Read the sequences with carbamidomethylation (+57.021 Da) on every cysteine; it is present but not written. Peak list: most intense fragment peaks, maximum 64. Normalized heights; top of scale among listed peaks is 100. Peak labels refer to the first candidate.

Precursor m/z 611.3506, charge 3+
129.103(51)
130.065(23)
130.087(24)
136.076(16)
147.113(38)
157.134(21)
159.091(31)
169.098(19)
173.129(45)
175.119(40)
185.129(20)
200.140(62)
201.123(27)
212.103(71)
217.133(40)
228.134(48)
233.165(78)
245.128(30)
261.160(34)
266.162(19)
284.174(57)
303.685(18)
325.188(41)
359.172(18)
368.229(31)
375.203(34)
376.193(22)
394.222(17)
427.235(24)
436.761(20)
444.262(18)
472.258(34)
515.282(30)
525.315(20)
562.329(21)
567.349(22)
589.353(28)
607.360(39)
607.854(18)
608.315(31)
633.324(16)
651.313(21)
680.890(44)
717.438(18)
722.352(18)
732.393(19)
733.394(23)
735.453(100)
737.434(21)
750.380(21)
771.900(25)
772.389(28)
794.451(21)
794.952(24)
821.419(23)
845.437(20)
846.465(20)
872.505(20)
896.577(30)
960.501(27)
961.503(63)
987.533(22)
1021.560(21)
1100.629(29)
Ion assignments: 147.113 y1 +K, 284.174 y2 +H, 525.315 y4 +IQ, 735.453 y6 +PL, 368.229 y6^2+, 872.505 y7 +H, 436.761 y7^2+, 987.533 y8 +D, 1100.629 y9 +L, 607.360 y10^2+ +I, 680.890 y11^2+ +F, 737.434 y12^2+ +L, 794.451 y13^2+ +N, 245.128 b2 +FP, 359.172 b3 +N, 472.258 b4 +L, 732.393 b6 +FI, 960.501 b8 +LD, 129.103 y1-H2O, 130.087 y1-NH3, 266.162 y2-H2O, 394.222 y3-H2O, 217.133 a2, 444.262 a4, 325.188 int PNL, 375.203 int NLF, 794.952 y13^2+ isotope
Sequence: FPNLFILDHPLIQHK
Chance of being right: 99%
Elemental formula: C89H134N22O20
Theoretical neutral mass: 1831.0145 Da
Error: +8.4 ppm
Matched intensity: 44%
Measured neutral mass: 1831.030 Da

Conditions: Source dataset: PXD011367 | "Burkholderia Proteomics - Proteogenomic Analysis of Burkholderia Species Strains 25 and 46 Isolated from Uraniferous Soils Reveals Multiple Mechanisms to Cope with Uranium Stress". Taxon: Burkholderia sp. H5.7(2011). Experimental condition: strain: SRS-46; genome: SAMN08567954; material: cells; treatment: uranyl nitrate; dose: 1000 µM uranium; time: 1 day; medium: 4 M medium with 0.04% yeast extract. Enzyme: trypsin. Instrument = Q Exactive.